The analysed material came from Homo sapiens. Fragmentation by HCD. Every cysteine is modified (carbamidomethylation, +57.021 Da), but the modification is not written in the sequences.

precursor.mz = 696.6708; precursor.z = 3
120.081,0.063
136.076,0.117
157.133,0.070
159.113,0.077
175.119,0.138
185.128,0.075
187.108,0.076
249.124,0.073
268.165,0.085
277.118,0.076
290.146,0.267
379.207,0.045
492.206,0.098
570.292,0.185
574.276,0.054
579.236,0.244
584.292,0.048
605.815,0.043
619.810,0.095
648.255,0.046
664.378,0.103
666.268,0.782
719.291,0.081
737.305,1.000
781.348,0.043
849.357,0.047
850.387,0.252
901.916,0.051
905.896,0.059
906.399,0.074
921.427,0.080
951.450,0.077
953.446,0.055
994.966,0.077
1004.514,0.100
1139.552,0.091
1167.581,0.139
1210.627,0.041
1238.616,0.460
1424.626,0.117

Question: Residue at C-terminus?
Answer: R, arginine.

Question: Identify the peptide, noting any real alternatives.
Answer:
- VSVLQHPEGGYAIASSSDDR	0.99

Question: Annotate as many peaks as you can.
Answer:
737.305,y7
666.268,y6
1238.616,b12
290.146,y2
850.387,y8
579.236,y5
1167.581,b11
175.119,y1
136.076,immonium Y
1424.626,y14
664.378,b6
1004.514,b10
492.206,y4
619.810,b12++
268.165,b3-H2O
719.291,y7-H2O
921.427,y9
159.113,a2
994.966,y19++
951.450,y18++
187.108,b2
185.128,internal-AI
157.133,internal-AI-CO
901.916,y17++
584.292,b11++
648.255,y6-H2O
379.207,internal-LQH
781.348,y15++
1210.627,a12

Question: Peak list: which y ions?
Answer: y1, y2, y4, y5, y6, y7, y8, y9, y14, y15, y17, y18 and y19.